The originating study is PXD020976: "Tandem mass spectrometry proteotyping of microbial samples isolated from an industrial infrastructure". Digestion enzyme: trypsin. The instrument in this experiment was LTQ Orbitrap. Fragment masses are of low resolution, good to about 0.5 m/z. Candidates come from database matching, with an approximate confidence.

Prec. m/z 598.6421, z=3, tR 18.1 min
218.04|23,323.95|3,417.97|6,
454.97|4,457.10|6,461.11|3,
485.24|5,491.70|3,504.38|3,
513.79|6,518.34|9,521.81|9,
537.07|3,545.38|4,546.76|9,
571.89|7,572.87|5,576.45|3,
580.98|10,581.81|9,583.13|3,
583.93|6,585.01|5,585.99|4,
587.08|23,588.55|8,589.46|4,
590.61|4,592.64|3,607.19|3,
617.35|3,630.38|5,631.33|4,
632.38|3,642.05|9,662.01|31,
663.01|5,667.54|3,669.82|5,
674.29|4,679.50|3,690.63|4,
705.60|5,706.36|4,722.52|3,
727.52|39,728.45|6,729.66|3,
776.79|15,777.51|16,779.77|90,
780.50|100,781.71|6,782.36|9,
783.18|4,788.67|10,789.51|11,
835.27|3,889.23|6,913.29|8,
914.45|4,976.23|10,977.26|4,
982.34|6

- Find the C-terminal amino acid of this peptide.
  Lysine (K)

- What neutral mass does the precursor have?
  1792.904 Da [(m/z − 1.00728) × 3].

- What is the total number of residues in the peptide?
  15 residues in total.

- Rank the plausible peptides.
  * QLVMETEEFRVVDAK | 0.99

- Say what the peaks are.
  y2: 218.04
y7^2: 417.97
y13^3: 518.34
y9^2: 546.76
y10-H2O^2: 588.55
y11^2: 662.01
y12^2: 727.52
y13^2: 776.79
b13-H2O^2: 779.77
b13^2: 788.67

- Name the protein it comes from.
  Polyhydroxyalkanoate synthesis repressor PhaR (phaR, A0A1C0XKL6, Ralstonia pickettii), residues 36 to 50.

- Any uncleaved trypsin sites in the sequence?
  Uncut after R10; total 1.

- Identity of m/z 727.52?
  Peak m/z 727.52 -> y12^2: the last 12 residues (METEEFRVVDAK), charge 2+.

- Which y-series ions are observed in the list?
  y2, y7, y9, y11, y12 and y13.